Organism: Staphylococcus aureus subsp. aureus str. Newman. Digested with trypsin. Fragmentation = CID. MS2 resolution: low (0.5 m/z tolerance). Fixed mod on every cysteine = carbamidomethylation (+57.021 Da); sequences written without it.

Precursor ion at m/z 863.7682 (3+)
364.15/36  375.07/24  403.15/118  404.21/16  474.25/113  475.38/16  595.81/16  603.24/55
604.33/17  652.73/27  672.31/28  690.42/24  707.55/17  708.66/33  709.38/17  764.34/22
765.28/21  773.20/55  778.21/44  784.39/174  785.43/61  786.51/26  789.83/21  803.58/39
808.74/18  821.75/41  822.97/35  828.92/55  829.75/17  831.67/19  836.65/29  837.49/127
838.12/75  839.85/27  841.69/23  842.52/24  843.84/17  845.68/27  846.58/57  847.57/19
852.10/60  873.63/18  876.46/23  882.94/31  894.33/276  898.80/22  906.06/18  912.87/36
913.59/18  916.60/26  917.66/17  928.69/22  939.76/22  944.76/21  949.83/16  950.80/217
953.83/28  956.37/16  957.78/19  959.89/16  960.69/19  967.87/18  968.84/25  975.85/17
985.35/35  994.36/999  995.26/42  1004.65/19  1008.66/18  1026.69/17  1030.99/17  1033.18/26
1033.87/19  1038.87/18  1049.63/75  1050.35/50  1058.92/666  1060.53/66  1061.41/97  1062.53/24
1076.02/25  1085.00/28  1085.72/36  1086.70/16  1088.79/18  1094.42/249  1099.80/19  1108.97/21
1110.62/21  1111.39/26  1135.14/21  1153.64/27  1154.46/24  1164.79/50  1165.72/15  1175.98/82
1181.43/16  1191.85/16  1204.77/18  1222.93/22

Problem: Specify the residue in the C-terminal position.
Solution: Lysine (K).

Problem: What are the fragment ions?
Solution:
- y15++, 837.49
- y16++ +L, 894.33
- y17++ +L, 950.80
- y18++ +S, 994.36
- y19++ +E, 1058.92
- y20++ +A, 1094.42
- y21++ +Y, 1175.98
- y21+++, 784.39
- b3 +[-17.0265]-QQY, 403.15
- b4 +A, 474.25
- b5 +E, 603.24
- b6 +S, 690.42
- b6-H2O, 672.31
- b3 13C, 404.21
- b4 13C, 475.38
- b5 13C, 604.33

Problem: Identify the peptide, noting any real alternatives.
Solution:
  [-17.0265]-QQYAESLLEQLIDDGLSGEELKK [0.99]

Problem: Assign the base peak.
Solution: m/z 994.36 is labelled y18++, which refers to the last 18 residues (SLLEQLIDDGLSGEELKK), charge 2+.

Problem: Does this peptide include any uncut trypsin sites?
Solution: The enzyme failed to cut after K22, giving a count of 1.

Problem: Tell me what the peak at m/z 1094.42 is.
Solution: You are looking at y20++ at m/z 1094.42, which corresponds to the last 20 residues (AESLLEQLIDDGLSGEELKK), charge 2+.